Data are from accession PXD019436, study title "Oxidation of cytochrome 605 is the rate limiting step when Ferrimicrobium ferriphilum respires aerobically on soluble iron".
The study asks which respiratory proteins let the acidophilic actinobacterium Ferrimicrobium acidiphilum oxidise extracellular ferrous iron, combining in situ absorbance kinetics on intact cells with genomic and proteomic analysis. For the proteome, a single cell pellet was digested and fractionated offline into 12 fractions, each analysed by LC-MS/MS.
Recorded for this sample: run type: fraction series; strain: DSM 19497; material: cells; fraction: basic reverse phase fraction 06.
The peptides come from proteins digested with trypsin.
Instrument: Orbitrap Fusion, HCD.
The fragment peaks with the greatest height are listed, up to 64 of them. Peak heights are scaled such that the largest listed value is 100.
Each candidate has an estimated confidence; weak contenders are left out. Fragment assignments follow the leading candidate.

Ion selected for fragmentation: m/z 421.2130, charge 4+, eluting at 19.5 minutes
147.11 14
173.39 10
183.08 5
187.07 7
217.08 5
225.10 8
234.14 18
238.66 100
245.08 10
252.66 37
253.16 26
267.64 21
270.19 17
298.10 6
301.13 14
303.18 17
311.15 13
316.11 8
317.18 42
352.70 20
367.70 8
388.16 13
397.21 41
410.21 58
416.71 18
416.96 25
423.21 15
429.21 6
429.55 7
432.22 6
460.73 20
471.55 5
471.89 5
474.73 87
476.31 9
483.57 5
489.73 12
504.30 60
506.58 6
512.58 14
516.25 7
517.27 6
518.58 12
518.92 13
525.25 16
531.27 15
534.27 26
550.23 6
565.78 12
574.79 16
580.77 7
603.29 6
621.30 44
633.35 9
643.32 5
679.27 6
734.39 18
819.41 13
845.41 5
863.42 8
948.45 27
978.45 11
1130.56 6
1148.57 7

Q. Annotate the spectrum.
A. y1 147.11; internal AD 187.07; internal DE-CO 217.08; internal SH 225.10; y2 234.14; internal DE 245.08; b4++ 252.66; b2-NH3 253.16; y4++ 267.64; b2 270.19; internal EAD-H2O 298.10; internal HY 301.13; y5++ 311.15; internal EAD 316.11; b5++ 317.18; b6++ 352.70; y6++ 367.70; internal SHY 388.16; y3 397.21; b7++ 410.21; parent-H2O++++ 416.71; parent-NH3++++ 416.96; y7-H2O++ 423.21; b11+++ 429.21; b11+++ iso1 429.55; y7++ 432.22; y12+++ 471.55; y12+++ iso1 471.89; b8++ 474.73; a4 476.31; b12+++ 483.57; y8++ 489.73; b4 504.30; b13+++ 512.58; y9++ 525.25; b9++ 531.27; y4 534.27; internal PHEAD 550.23; b10-H2O++ 565.78; b10++ 574.79; y10-H2O++ 580.77; y5-H2O 603.29; y5 621.30; b5 633.35; b11++ 643.32; internal PHEADE 679.27; y6 734.39; b7 819.41; y7-H2O 845.41; y7 863.42; b8 948.45; y8 978.45; b10-H2O 1130.56; b10 1148.57

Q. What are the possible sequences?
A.
#1 LRPHEADELSHYSK (confidence 99%)

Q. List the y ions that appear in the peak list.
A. y1, y2, y3, y4, y5, y6, y7, y8, y9 and y12.

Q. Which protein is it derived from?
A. Glycine--tRNA ligase (glyQS, A0A0D8FUN0), residues 233 to 246.

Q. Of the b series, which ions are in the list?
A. b2, b4, b5, b6, b7, b8, b9, b10, b11, b12 and b13.